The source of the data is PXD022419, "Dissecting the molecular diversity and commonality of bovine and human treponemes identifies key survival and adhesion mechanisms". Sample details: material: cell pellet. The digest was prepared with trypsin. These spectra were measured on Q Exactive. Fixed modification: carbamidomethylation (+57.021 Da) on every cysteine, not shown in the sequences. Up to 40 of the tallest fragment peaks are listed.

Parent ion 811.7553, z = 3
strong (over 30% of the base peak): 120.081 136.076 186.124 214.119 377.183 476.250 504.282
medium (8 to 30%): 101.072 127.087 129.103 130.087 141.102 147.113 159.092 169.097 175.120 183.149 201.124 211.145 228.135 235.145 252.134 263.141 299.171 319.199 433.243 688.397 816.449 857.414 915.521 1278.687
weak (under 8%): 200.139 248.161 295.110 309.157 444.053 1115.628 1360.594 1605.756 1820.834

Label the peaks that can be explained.
147.11 y1 +K; 248.16 y2 +T; 319.20 y3 +A; 433.24 y4 +N; 504.28 y5 +A; 688.40 y7 +AI; 816.45 y8 +Q; 915.52 y9 +V; 1115.63 y11 +TV; 214.12 b2 +NV; 377.18 b3 +Y; 476.25 b4 +V; 129.10 y1-H2O; 130.09 y1-NH3; 186.12 a2; 141.10 PA-CO internal; 169.10 PA internal; 200.14 VQ-CO internal; 201.12 TV internal; 228.14 VQ internal; 235.15 VY-CO internal; 263.14 VY internal; 299.17 VQA internal; 101.07 Imm-Q; 136.08 Imm-Y

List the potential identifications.
NVYVIGDCATGPATVVQAIANATK, probability 0.99